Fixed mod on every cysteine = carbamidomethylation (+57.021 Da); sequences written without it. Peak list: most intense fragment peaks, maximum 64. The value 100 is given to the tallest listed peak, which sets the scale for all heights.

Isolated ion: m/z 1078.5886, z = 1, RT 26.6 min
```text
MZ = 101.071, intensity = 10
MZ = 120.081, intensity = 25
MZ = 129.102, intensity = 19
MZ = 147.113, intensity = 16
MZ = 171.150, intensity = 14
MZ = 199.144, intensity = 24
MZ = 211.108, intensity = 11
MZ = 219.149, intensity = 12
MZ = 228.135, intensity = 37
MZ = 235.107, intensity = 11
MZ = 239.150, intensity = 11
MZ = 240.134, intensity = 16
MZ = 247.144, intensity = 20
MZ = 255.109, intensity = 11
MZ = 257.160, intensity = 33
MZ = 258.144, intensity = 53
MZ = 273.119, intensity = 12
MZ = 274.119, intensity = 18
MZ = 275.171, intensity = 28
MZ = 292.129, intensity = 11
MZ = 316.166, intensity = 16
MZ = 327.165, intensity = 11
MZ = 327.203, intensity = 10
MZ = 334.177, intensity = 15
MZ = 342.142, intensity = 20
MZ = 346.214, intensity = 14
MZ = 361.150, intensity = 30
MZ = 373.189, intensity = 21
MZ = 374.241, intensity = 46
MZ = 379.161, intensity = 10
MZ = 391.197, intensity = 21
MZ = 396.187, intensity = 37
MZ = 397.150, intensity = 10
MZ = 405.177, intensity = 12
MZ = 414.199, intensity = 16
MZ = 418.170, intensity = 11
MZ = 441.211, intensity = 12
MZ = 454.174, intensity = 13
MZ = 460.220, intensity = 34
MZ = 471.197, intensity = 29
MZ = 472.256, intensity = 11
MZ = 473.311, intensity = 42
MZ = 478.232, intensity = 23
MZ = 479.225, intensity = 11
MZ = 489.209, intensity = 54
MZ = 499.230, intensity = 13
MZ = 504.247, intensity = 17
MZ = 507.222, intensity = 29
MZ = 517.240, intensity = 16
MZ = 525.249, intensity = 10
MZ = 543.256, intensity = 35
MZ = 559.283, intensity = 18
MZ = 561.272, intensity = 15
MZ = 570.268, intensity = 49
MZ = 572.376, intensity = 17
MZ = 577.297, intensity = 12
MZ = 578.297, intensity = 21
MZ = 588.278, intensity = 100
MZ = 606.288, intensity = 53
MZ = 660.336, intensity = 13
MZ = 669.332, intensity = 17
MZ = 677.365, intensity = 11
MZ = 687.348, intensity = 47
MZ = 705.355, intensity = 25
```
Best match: GASGSFVVVQK (99%)
PTMs: none | Chemical formula: C48H79N13O15 | Monoisotopic mass: 1077.5819 Da | Bond coverage: 6 of 10
Labelled peaks: {"a2": 101.071, "imm(F)": 120.081, "y1-H2O": 129.102, "y1": 147.113, "y2-H2O": 257.160, "b4": 273.119, "GSF-H2O internal": 274.119, "y2": 275.171, "GSF internal": 292.129, "SFV-H2O internal": 316.166, "VVQ internal": 327.203, "SFV internal": 334.177, "b5-H2O": 342.142, "FVV internal": 346.214, "y3": 374.241, "SGSF internal": 379.161, "GSFV internal": 391.197, "y4": 473.311, "a6": 479.225, "b6-H2O": 489.209, "b6": 507.222, "y5": 572.376, "a7": 578.297, "b7-H2O": 588.278, "b7": 606.288, "a8": 677.365, "b8-H2O": 687.348, "b8": 705.355}

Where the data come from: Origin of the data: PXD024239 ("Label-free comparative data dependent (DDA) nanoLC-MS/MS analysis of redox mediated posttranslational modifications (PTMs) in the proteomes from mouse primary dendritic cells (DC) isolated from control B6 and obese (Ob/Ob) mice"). Biological source: Mus musculus. Protease: trypsin. Source instrument: Q Exactive HF.